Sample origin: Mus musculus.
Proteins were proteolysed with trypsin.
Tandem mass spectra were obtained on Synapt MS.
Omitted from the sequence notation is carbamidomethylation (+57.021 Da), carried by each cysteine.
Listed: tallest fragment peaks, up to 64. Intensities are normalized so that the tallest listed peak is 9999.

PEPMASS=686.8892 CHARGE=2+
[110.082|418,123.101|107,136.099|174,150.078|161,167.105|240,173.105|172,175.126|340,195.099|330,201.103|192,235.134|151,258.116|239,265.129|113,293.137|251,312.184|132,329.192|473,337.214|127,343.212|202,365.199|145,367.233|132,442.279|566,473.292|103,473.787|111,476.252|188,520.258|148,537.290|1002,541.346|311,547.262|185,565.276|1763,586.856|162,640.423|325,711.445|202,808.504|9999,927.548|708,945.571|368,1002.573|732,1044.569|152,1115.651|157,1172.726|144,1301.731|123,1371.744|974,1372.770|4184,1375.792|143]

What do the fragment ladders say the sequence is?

At charge 2+, a precursor m/z of 686.8892 gives a neutral mass of 1371.764 Da.

y series read C-terminus first; origin at water plus a proton (19.018):
y ion 329.192: +310.174 = an unresolved gap
y ion 442.279: +113.087 = L/I
y ion 541.346: +99.067 = V
y ion 640.423: +99.077 = V
y ion 711.445: +71.022 = A
y ion 808.504: +97.059 = P
y ion 945.571: +137.067 = H
y ion 1002.573: +57.002 = G
y ion 1115.651: +113.078 = L/I
y ion 1301.731: +186.080 = a gap that may be W, or A + D, or E + G (this step gives no order)
Last y ion to whole peptide (MH+): 71.04 = A

b fragments, read from the N-terminus, starting with one proton (1.007):
b ion 258.116: +257.109 = a gap that may be A + W, or E + Q (this step gives no order)
b ion 565.276: +307.160 = an unresolved gap
b ion 1044.569: +479.293 = an unresolved gap
MH+ less water exceeds the last b ion by 310.19, corresponding to an unresolved gap

That gives A{186.080}LGHPAVVL{310.174}; these steps do not settle the rest. I and L are not distinguished.

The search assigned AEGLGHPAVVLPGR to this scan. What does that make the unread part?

EG weighs 186.064, for the gap of 186.080.
PGR weighs 310.175, for the gap of 310.174.
Whole peptide: calculated 1371.762 Da, measured 1371.764.

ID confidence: 0.99
Explained peaks: 258.116 is b3, 329.192 is y3, 365.199 is GLGH internal, 367.233 is PAVV internal, 442.279 is y4, 473.292 is y9²⁺, 473.787 is y9²⁺ 13C, 541.346 is y5, 547.262 is b6-H2O, 565.276 is b6, 586.856 is y12²⁺, 640.423 is y6, 711.445 is y7, 808.504 is y8, 945.571 is y9, 1002.573 is y10, 1044.569 is b11, 1115.651 is y11, 1172.726 is y12, 1301.731 is y13, 1372.770 is precursor